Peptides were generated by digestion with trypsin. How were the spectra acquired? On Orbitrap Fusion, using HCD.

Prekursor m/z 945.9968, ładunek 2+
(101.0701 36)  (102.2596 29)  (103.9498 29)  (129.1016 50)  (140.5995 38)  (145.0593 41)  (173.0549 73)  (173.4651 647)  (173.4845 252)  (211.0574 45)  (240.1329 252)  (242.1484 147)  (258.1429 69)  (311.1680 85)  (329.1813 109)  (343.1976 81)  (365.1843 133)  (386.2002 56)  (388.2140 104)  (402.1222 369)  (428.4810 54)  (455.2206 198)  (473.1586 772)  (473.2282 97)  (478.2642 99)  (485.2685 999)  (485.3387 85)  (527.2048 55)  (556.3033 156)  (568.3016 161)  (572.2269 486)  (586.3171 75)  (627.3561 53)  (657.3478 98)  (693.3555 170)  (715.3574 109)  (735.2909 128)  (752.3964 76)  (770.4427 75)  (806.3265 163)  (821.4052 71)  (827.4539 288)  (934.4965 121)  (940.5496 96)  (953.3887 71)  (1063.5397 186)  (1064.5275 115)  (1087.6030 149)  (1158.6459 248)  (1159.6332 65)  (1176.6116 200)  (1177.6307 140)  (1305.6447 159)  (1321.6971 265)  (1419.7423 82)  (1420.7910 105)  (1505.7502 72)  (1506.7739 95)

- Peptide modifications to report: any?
  Yes, the peptide is modified: carbamylation on the N-terminus.

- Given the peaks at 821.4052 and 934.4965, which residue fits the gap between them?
  With a residue mass of 113.0841, leucine or isoleucine (L/I) matches the gap of 113.0913.

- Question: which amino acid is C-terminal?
  Residue: lysine (K).

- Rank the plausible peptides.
  [Carbamyl]-TLQSLEIELQSQLSMK (strong, 90%)

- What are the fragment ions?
  365.1843 y3 | 478.2642 y4 | 693.3555 y6 | 821.4052 y7 | 934.4965 y8 | 1063.5397 y9 | 1176.6116 y10 | 1305.6447 y11 | 145.0593 b1 | 258.1429 b2 | 386.2002 b3 | 473.2282 b4 | 586.3171 b5 | 715.3574 b6 | 129.1016 y1-18 | 240.1329 b2-18 | 455.2206 b4-18 | 568.3016 b5-18 | 311.1680 int(LQS-18) | 329.1813 int(LQS) | 101.0701 imm(Q)

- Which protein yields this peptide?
  Type I cytoskeletal 13-like protein (ROHU_035634, A0A498NRP5), residues 684 to 699 (not unique: other genes encoding it, 1).